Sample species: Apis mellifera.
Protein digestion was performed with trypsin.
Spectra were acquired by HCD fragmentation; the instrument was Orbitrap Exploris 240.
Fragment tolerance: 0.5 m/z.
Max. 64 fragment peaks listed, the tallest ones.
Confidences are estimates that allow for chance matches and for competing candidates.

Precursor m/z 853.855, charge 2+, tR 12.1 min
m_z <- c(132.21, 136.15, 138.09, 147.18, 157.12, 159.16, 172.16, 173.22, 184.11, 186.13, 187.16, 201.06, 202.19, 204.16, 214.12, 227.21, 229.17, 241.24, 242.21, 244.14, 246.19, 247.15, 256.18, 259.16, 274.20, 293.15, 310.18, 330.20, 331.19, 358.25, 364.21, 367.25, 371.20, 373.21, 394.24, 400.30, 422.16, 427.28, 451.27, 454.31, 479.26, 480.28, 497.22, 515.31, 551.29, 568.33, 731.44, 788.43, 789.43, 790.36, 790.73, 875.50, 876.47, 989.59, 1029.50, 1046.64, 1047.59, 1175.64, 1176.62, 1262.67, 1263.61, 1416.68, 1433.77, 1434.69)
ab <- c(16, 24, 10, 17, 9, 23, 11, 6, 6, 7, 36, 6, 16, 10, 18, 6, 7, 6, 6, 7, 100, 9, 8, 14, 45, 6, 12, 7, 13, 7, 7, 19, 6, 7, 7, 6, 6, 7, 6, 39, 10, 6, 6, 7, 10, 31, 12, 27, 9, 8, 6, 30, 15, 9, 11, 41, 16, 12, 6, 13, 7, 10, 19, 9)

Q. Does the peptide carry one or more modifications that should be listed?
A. No reportable modification.

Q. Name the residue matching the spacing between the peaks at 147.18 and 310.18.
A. The difference is 163.00, which corresponds to tyrosine (Y), residue mass 163.06.

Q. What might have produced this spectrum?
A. SWGNSEGNSGYNSGYK
Match probability: 0.99

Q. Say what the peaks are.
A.
  136.15 Imm-Y
  147.18 y1
  159.16 Imm-W
  246.19 a2
  256.18 b2-H2O
  274.20 b2
  293.15 y2-NH3
  310.18 y2
  331.19 b3
  367.25 y3
  427.28 b4-H2O
  454.31 y4
  515.31 b5-NH3
  551.29 y5-NH3
  568.33 y5
  731.44 y6
  788.43 y7
  789.43 y7 M+1
  875.50 y8
  876.47 y8 M+1
  989.59 y9
  1029.50 y10-NH3
  1046.64 y10
  1047.59 y10 M+1
  1175.64 y11
  1176.62 y11 M+1
  1262.67 y12
  1263.61 y12 M+1
  1416.68 y14-NH3
  1433.77 y14
  1434.69 y14 M+1

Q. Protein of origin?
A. Caprin homolog (409086, A0A7M7R323), residues 608 to 623.

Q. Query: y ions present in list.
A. y1, y2, y3, y4, y5, y6, y7, y8, y9, y10, y11, y12 and y14.